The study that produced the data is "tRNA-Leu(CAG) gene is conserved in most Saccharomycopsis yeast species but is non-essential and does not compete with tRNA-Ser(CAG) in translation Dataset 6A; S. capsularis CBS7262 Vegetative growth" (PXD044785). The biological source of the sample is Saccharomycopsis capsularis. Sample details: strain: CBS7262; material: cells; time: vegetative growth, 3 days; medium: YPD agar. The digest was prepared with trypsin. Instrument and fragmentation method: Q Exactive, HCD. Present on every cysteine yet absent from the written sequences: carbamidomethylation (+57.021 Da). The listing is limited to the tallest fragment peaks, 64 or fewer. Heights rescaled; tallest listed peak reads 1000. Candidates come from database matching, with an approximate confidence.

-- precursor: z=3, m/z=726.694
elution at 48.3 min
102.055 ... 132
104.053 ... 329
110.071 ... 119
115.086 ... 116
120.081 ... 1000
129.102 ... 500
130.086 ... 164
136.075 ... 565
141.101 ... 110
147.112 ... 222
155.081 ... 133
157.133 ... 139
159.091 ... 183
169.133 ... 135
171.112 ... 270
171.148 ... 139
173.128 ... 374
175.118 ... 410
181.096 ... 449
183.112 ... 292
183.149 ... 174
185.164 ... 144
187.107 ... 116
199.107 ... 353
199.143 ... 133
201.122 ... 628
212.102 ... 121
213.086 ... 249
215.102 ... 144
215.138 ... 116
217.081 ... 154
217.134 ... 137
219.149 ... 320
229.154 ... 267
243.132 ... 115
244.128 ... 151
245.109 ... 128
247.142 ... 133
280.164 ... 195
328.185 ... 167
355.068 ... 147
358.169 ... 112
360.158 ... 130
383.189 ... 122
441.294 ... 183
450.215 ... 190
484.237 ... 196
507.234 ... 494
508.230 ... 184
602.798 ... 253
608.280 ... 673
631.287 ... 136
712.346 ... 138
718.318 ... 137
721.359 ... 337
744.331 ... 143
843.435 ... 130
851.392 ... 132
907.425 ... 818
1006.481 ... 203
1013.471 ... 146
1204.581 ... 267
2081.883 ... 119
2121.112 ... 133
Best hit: VTESVDVLMPTVGEITGGSMR
P(correct): 99%
Modified residues: none | Molecular formula: C91H156N24O33S2 | Monoisotopic mass: 2177.0708 Da | Protein match: asparagine--tRNA ligase (DASC09_036600, A0AAV5QPV8) | Protein positions: 460-480 | Observed mass: 2177.060 Da | Residues the ladder does not order: V1-T2, E3-D6, V7-L8, P10-T11, G13-E14, G18-M20
Fragment assignments:
175.118 → y1 +R
450.215 → y4 +GSM
507.234 → y5 +G
608.280 → y6 +T
721.359 → y7 +I
907.425 → y9 +GE
1006.481 → y10 +V
1204.581 → y12 +PT
602.798 → y12++
201.122 → b2 +VT
631.287 → b6
843.435 → b8 +VL
183.112 → b2-H2O
712.346 → b7-H2O
173.128 → a2
328.185 → int. DVL
484.237 → int. PTVGE
102.055 → immonium E
104.053 → immonium M